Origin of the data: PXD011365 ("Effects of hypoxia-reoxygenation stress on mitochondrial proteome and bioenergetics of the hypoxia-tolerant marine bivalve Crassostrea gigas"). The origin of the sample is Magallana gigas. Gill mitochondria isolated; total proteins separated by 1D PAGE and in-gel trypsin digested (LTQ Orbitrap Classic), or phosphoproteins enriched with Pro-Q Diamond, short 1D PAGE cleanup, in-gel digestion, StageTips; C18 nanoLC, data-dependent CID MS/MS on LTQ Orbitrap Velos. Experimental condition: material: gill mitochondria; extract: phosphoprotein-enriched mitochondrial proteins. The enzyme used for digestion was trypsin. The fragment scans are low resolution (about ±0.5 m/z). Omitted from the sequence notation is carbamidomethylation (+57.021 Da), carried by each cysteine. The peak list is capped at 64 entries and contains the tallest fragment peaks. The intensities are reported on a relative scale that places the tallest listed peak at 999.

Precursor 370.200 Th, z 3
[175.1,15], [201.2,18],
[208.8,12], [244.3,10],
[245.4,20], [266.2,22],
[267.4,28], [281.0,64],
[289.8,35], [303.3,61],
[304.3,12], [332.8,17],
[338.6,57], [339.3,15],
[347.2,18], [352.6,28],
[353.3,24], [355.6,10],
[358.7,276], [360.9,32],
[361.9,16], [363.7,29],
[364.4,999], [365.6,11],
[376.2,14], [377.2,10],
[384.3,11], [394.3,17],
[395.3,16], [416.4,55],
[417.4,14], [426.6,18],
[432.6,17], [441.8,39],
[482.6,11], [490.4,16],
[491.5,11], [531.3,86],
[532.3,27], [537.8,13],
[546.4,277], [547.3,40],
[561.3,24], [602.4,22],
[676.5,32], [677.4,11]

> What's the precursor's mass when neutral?
Subtract 1.00728 from the m/z and multiply the result by 3: 1107.578 Da.

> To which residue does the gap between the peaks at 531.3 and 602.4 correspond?
With a residue mass of 71.0, alanine (A) matches the gap of 71.1.

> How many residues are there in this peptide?
The peptide has 9 residues.

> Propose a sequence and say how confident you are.
QQHLADLQR - firm

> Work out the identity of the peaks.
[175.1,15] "unassigned", [201.2,18] "unassigned",
[208.8,12] "unassigned", [244.3,10] "unassigned",
[245.4,20] "unassigned", [266.2,22] "y4 2+",
[267.4,28] "unassigned", [281.0,64] "unassigned",
[289.8,35] "b5 2+", [303.3,61] "y2",
[304.3,12] "unassigned", [332.8,17] "unassigned",
[338.6,57] "unassigned", [339.3,15] "unassigned",
[347.2,18] "unassigned", [352.6,28] "unassigned",
[353.3,24] "unassigned", [355.6,10] "unassigned",
[358.7,276] "unassigned", [360.9,32] "unassigned",
[361.9,16] "unassigned", [363.7,29] "unassigned",
[364.4,999] "p-H2O 3+", [365.6,11] "unassigned",
[376.2,14] "unassigned", [377.2,10] "unassigned",
[384.3,11] "unassigned", [394.3,17] "unassigned",
[395.3,16] "unassigned", [416.4,55] "y3",
[417.4,14] "y3 M+1", [426.6,18] "unassigned",
[432.6,17] "unassigned", [441.8,39] "unassigned",
[482.6,11] "unassigned", [490.4,16] "unassigned",
[491.5,11] "unassigned", [531.3,86] "y4",
[532.3,27] "y4 M+1", [537.8,13] "unassigned",
[546.4,277] "unassigned", [547.3,40] "unassigned",
[561.3,24] "unassigned", [602.4,22] "y5",
[676.5,32] "unassigned", [677.4,11] "unassigned"

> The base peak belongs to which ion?
The identity of the m/z 364.4 peak is p-H2O 3+: the whole peptide after loss of water.

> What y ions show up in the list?
y2, y3, y4 and y5.

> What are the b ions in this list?
b5.